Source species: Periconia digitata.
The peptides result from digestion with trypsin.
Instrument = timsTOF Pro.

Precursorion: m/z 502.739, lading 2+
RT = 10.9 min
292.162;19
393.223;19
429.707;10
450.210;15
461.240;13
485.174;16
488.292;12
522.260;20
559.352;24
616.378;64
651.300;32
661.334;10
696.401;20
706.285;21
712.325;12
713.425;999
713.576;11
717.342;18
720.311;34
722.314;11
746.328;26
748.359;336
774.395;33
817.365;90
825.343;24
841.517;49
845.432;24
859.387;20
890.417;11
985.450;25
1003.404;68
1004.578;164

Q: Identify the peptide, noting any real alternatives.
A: AGQPEEFAR 99%

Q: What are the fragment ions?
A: 393.223 y3, 429.707 y7-H2O²⁺, 522.260 y4, 651.300 y5, 748.359 y6, 859.387 y7-NH3

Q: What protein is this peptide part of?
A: Ketoreductase domain-containing protein (PDIGIT_LOCUS13046, A0A9W4URP0), residues 304 to 312.

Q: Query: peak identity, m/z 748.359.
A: m/z 748.359 corresponds to y6, i.e. the last 6 residues (PEEFAR), charge 1+.

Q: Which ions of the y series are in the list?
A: y3, y4, y5 and y6.

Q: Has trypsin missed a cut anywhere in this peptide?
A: No.